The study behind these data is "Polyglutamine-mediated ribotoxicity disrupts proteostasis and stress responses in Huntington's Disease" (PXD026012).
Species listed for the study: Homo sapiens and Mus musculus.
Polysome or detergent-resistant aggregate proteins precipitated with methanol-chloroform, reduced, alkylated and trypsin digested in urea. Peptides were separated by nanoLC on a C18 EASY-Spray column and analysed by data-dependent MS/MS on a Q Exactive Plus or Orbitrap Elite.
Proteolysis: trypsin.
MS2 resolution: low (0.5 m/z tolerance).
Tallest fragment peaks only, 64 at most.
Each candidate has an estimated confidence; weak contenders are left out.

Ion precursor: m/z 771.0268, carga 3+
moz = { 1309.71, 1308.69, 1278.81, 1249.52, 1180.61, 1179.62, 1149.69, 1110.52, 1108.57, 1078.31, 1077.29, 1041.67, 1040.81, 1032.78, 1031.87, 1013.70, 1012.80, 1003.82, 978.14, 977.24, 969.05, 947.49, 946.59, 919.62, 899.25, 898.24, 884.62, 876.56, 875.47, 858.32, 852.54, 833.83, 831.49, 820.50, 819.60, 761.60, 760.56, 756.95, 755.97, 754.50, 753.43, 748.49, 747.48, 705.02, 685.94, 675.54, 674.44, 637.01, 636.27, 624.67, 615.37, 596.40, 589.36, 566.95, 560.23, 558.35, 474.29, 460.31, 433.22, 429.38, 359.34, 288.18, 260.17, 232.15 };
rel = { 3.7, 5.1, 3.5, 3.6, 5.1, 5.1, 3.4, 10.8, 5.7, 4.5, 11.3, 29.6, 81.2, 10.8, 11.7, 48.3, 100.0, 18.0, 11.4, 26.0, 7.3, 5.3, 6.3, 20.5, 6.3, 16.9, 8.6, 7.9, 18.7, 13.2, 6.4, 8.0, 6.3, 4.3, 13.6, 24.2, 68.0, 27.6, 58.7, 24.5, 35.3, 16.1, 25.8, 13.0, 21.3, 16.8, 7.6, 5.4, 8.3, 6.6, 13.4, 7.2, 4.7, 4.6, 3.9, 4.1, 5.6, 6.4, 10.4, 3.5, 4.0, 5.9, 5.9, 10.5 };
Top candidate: (+57.02)-TEADAEKTFEEKQGTEIDGR [0.65] / TE(+57.02)ADAEKTFEEKQGTEIDGR [0.20]
From protein: Nucleolin (NCL, P19338) | Location: 438-457 | Organism: Homo sapiens
Peaks accounted for under the best match: y18^2 at 1012.80, b18^2 at 1040.81, y17^2 at 977.24, y7 at 747.48, y16^2 at 919.62, y8 at 875.47, y9 or y18-H2O^2 at 1003.82, y18^3 at 675.54, y7 M+1 at 748.49, y14^2 at 819.60, y12^2 at 705.02, y19^2 at 1077.29, y2 at 232.15, y8 M+1 at 876.56, b6 at 674.44, y4 at 460.31, b2 at 288.18, a2 at 260.17, b4 at 474.29, b10 at 1179.62, b11 at 1308.69, y5 at 589.36, y10^2 at 566.95, b3 at 359.34, b11 M+1 at 1309.71